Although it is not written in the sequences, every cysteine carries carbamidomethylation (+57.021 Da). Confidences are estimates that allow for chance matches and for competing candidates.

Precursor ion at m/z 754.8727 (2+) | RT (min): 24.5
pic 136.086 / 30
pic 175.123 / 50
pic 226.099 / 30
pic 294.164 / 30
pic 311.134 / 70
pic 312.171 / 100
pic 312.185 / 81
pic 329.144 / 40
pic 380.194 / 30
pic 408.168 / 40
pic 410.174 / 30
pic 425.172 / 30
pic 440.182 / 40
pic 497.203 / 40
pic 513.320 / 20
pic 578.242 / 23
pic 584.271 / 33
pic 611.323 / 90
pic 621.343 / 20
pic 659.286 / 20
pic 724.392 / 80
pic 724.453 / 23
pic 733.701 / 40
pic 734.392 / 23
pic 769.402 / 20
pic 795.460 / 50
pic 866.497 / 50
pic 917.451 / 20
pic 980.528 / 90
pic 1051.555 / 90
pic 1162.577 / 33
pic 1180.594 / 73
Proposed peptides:
1. EAQEANAAILADHR - probable
PTMs: none
Calculated mass: 1507.7379 Da
Backbone bonds with an ion: 6 of 13
Protein: Uveal autoantigen with coiled-coil domains and ankyrin repeats (Uaca, Q8CGB3)
Protein positions: 943-956
Residues whose order the peaks leave open: E1-Q3, A8-I9, L10-R14
Marked peaks:
294.164 y2-H2O
311.134 b3-H2O
329.144 b3
410.174 y3-NH3
440.182 b4-H2O
611.323 y5
795.460 y7
866.497 y8
980.528 y9
1051.555 y10
1162.577 y11-H2O
1180.594 y11

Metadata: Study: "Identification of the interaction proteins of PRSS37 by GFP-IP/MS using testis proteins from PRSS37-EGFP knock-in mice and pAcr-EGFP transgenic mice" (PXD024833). The sample derives from Mus musculus. Protease for the digest: trypsin. Which instrument? TripleTOF 5600.